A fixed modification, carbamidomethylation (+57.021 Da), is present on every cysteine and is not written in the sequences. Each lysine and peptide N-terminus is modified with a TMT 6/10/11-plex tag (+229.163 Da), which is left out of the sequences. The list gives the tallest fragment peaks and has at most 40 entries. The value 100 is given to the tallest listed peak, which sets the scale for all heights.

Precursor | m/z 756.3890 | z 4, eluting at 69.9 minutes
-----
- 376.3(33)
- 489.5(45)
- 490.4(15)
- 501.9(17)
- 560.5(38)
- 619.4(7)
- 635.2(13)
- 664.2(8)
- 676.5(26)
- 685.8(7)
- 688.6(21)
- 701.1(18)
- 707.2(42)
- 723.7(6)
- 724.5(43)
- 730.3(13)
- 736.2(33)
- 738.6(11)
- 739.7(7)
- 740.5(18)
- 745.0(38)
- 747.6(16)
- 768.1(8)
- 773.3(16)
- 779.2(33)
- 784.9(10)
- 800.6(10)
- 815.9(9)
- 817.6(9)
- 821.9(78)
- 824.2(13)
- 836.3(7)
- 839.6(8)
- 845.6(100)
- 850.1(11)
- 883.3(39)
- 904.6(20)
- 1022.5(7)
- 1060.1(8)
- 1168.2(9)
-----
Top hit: YIQRPDYADHPLGM[Oxidation]SESEQALK - 99%
Mass error: -0.1 ppm; Backbone bonds with an ion: 12 of 21; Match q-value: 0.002; From protein: Methionine aminopeptidase 1 (METAP1, P53582); Location: 102-123; Organism: Homo sapiens; Neutral mass: 3021.527 Da; Cleavage: one end was not made by the enzyme
Labelled peaks: 376.3 -> y1; 489.5 -> y2; 490.4 -> y2+i; 501.9 -> b6(2+); 560.5 -> y3; 635.2 -> b14(3+); 664.2 -> b15(3+); 676.5 -> b9(2+); 688.6 -> y4; 707.2 -> b16(3+); 736.2 -> b17(3+); 745.0 -> b10(2+) or y18(3+); 768.1 -> y12(2+); 779.2 -> b18(3+); 800.6 -> y5-NH3; 817.6 -> y5; 821.9 -> b19(3+); 836.3 -> y13(2+); 845.6 -> b20(3+); 850.1 -> b12(2+); 883.3 -> b21(3+); 904.6 -> y6; 1168.2 -> b18(2+)

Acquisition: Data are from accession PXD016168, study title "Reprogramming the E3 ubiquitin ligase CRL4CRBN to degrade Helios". Species sampled: Homo sapiens. The study develops small-molecule molecular glues that reprogram the CRL4-CRBN E3 ligase to degrade the Treg transcription factor Helios. Global proteomics in Jurkat cells treated with DMSO (triplicate) or 1 µM of compound ALV1 or ALV2 for 4 hours assesses degradation selectivity, with all conditions multiplexed in one TMT 11-plex pool analysed as 24 fractions. The sample: run type: fraction series; strain: Jurkat; material: cells; health: T-cell acute lymphoblastic leukemia cell line; time: 4 hours; tmt channels: vehicle (DMSO) x3, ALV1 1 µM, ALV2 1 µM; fraction: 16. Digestion protease: trypsin. Instrument = Orbitrap Fusion Lumos; fragmentation = CID. The fragment scans are low resolution (about ±0.5 m/z).